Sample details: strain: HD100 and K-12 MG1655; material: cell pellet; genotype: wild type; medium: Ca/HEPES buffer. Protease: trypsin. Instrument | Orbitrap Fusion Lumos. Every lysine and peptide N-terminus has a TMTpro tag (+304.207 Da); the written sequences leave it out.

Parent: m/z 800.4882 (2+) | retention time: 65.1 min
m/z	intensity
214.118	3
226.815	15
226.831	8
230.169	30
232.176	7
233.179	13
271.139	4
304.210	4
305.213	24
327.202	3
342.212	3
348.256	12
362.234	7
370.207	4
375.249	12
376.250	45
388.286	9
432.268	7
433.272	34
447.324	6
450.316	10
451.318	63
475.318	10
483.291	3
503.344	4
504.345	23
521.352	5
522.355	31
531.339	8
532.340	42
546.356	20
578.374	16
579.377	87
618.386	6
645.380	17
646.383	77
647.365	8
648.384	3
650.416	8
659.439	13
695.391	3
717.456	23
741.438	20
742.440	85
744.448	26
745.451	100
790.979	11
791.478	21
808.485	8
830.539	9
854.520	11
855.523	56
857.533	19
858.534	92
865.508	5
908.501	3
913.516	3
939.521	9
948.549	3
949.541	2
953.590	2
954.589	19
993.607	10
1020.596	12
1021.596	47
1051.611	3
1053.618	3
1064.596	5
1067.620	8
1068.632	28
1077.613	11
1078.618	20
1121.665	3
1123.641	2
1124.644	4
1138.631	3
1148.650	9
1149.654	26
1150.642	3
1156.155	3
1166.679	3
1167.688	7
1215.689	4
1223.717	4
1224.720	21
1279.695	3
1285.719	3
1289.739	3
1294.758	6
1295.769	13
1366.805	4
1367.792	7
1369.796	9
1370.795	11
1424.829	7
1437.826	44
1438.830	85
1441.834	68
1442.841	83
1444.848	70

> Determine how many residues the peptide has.
Residues: 10.

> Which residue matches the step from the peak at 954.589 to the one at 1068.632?
Between the peaks lies a gap of 114.043, matching asparagine (N), for which the residue mass is 114.043.

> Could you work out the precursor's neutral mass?
1598.962 Da. Working: subtract the proton mass 1.00728 from the m/z, then multiply by 2.

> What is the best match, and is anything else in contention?
AGVNVLYGAK - near certain

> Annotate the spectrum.
214.118: int. VN | 271.139: int. GVN | 305.213: intact tag | 327.202: int. NVL | 348.256: a1 | 370.207: int. GVNV | 376.250: b1 | 433.272: b2 | 451.318: y1 | 504.345: a3 | 522.355: y2 | 532.340: b3 | 579.377: y3 | 618.386: a4 | 646.383: b4 | 717.456: a5 | 742.440: y4 | 745.451: b5 | 791.478: precursor-H2O++ | 830.539: a6 | 855.523: y5 | 858.534: b6 | 954.589: y6 | 993.607: a7 | 1021.596: b7 | 1051.611: y7-NH3 | 1068.632: y7 | 1078.618: b8 | 1121.665: a9 | 1149.654: b9 | 1224.720: y9

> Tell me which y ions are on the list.
y1, y2, y3, y4, y5, y6, y7 and y9.

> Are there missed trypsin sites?
None.